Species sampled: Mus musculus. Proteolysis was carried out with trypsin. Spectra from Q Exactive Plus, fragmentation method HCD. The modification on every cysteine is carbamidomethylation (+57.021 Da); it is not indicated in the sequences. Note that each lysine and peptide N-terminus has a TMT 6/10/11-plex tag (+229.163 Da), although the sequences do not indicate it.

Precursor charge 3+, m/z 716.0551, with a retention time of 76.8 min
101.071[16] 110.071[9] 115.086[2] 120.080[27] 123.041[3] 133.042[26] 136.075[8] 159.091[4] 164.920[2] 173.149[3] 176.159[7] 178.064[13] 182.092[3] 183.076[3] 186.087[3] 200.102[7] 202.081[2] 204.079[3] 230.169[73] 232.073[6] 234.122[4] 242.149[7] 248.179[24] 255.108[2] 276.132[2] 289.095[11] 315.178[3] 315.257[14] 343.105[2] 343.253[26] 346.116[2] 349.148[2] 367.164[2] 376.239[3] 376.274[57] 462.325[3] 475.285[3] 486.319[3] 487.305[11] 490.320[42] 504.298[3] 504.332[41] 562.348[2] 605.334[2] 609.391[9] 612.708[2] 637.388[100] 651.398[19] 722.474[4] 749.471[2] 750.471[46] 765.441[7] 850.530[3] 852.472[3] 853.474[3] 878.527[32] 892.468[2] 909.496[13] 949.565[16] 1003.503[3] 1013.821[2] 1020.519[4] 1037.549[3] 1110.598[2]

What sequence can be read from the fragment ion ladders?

The precursor at m/z 716.0551, charge 3+, has a neutral mass of 2145.143 Da.

Take water plus a proton (19.018) as the start and read the y series from the C-terminus:
y1 376.274: +357.256 = K(+229.16)
y2 504.332: +128.058 = Q
y3 651.398: +147.066 = F
y4 765.441: +114.043 = N
y5 852.472: +87.031 = S
y6 909.496: +57.024 = G
y7 1037.549: +128.053 = Q
End of the y ladder to MH+: 1108.60 = a gap that this step does not resolve

The b ladder begins at 1.007 (a proton) and is read from the N-terminus:
b1 343.253: +342.246 = L/I with the terminal +229.16
b2 490.320: +147.067 = F
b3 637.388: +147.068 = F
b4 750.471: +113.083 = L/I
b5 878.527: +128.056 = Q
b6 949.565: +71.038 = A

Joining the ladders at b 949.565 and y 1037.549: 160.04 = C(+57.02)

So the match is IFFIQACQGSNFQK, and its mass works out to 2145.145 Da. Telling L from I takes more than these masses.

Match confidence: 0.99
Annotation: y1 = 376.274 | y2 = 504.332 | y3 = 651.398 | y4 = 765.441 | y5 = 852.472 | y6 = 909.496 | y7 = 1037.549 | b1 = 343.253 | b2 = 490.320 | b3 = 637.388 | b4 = 750.471 | b5 = 878.527 | b6 = 949.565 | y2-H2O = 486.319 | y2-NH3 = 487.305 | y6-NH3 = 892.468 | y7-NH3 = 1020.519 | a1 = 315.257 | a2 = 462.325 | a3 = 609.391 | a4 = 722.474 | a5 = 850.530 | int(QG) = 186.087 | int(QA) = 200.102 | int(SN) = 202.081 | int(AC-CO) = 204.079 | int(AC) = 232.073 | int(IQ) = 242.149 | int(FQ) = 276.132 | int(CQ) = 289.095 | int(CQG) = 346.116 | int(SNF) = 349.148 | Q immonium = 101.071 | F immonium = 120.080 | C(cam) immonium = 133.042 | cleaved tag = 230.169 | y5+i = 853.474